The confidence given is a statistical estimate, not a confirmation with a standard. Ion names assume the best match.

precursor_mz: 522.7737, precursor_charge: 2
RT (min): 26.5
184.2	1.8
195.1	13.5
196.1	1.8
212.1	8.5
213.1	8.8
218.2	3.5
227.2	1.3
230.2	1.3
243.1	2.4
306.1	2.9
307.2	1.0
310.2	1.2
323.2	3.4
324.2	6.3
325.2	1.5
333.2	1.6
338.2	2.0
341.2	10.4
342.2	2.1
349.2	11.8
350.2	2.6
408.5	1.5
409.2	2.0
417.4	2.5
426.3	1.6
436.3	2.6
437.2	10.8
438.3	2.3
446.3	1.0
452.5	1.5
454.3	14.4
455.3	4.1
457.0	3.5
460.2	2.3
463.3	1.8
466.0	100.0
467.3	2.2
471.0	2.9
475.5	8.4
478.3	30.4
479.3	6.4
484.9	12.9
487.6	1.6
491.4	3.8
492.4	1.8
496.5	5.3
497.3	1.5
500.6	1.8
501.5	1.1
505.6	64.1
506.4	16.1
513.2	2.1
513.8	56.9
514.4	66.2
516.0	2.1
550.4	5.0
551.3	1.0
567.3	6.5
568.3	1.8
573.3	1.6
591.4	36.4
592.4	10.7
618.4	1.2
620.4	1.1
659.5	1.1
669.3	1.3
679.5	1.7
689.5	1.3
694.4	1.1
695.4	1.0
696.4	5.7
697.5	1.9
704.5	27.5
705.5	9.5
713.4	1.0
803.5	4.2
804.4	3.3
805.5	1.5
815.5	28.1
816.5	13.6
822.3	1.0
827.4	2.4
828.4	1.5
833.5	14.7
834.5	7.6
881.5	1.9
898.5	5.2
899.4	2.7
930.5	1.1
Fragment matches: b2-17 195.1, b2 212.1, y2 218.2, b3-18 323.2, b3-17 324.2, b3 341.2, y3 349.2, y3 13C 350.2, y7(2+) 417.4, b4-18 436.3, b4-17 437.2, b4-17 13C 438.3, b4 454.3, b4 13C 455.3, y4-18 460.2, y8(2+) 466.0, y4 478.3, y4 13C 479.3, precursor-18(2+) 513.8, b5-17 550.4, b5-17 13C 551.3, b5 567.3, b5 13C 568.3, y5 591.4, y5 13C 592.4, b6 696.4, b6 13C 697.5, y6 704.5, y6 13C 705.5, y7-18 815.5, b7 827.4, b7 13C 828.4, y7 833.5, y7 13C 834.5, b8 898.5, b8 13C 899.4
Best hit: NPELIEMAK [99%]
Elemental formula: C45H77N11O15S
Error: +0.7 ppm
Bonds covered: 8 of 8
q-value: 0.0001
Measured neutral mass: 1043.533 Da
Order not fixed by the main ion series: none

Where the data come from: This sample is of Eubacterium limosum origin. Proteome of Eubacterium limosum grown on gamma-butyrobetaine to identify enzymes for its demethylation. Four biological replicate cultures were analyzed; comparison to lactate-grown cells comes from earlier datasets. Sample conditions: strain: ATCC 8486; genome: CP019962.1; material: cells; treatment: gamma-butyrobetaine as growth substrate; dose: 50 mM; medium: defined anaerobic low salt medium. Protease for the digest: trypsin. Instrument | Orbitrap Fusion. Fragments were measured at unit resolution, so match them within 0.5 m/z.